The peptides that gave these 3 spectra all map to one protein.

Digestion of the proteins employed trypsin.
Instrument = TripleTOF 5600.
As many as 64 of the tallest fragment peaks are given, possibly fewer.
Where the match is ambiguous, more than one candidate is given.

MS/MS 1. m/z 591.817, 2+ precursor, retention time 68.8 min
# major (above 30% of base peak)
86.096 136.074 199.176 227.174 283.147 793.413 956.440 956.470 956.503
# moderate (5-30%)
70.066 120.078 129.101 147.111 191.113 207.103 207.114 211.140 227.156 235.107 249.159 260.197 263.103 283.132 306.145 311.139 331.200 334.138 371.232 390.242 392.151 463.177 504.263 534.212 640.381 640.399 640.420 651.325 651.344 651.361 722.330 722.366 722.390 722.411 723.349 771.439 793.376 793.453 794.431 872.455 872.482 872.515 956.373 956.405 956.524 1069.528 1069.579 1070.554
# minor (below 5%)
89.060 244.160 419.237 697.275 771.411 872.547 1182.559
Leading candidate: ILYAAFDEIK (0.99)
Assigned peaks:
L/I immonium 86.096
F immonium 120.078
y1-H2O 129.101
Y immonium 136.074
y1 147.111
a2 199.176
int. YA-CO 207.114
b2 227.174
int. YA 235.107
y2 260.197
int. FD 263.103
int. YAA 306.145
int. AFD 334.138
y3-H2O 371.232
b3 390.242
int. FDE 392.151
int. AFDE 463.177
y4 504.263
y5 651.344
y6 722.366
y7 793.413
b7 794.431
y8 956.470
y9 1069.579

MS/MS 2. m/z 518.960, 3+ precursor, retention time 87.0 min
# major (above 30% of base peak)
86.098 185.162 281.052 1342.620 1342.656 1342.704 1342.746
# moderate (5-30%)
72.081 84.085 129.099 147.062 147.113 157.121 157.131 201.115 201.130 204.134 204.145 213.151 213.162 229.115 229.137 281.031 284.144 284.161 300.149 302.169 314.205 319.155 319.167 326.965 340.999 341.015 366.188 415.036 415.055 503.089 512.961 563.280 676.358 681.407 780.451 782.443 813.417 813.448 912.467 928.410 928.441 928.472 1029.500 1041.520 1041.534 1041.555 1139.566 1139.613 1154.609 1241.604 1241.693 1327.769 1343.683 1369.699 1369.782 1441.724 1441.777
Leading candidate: LVTSLIDHLMIDGK (0.99)
Assigned peaks:
V immonium 72.081
L/I immonium 86.098
y1-H2O 129.099
y1 147.113
a2 185.162
y2 204.134
b2 213.162
int. ID 229.115
int. TSL-H2O 284.161
int. TSL 302.169
b3 314.205
y3 319.167
parent-H2O+++ 512.961
y5 563.280
y6 676.358
y7 813.417
y8 928.441
y9 1041.534
y10 1154.609
y11 1241.693
y12 1342.704
y13 1441.777

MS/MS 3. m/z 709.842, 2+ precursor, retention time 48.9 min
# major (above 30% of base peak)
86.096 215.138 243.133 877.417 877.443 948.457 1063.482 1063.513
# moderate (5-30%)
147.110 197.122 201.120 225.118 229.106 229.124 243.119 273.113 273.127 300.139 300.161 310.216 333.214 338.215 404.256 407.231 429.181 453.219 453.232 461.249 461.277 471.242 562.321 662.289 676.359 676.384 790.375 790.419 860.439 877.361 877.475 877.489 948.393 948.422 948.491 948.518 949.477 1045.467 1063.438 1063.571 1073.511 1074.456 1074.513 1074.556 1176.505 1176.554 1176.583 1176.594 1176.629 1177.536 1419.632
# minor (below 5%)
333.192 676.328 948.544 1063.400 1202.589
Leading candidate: EIIDASNNTGASVK (0.99)
Assigned peaks:
L/I immonium 86.096
y1 147.110
a2 215.138
b2-H2O 225.118
b2 243.133
int. IDA 300.161
y3 333.214
b3-H2O 338.215
y4 404.256
b4-H2O 453.232
y5 461.277
b4 471.242
y6 562.321
y7 676.359
y8 790.419
y9-NH3 860.439
y9 877.443
y10 948.491
y11-H2O 1045.467
y11 1063.513
y12 1176.583

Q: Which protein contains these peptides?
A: Small ribosomal subunit protein uS7 (rpsG, A5VLK9, Limosilactobacillus reuteri).

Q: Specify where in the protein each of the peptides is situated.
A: LVTSLIDHLMIDGK (22-35), ILYAAFDEIK (42-51), EIIDASNNTGASVK (123-136).

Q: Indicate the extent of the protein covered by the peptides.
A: The sequence coverage is 38 of 156 residues, equal to 24%.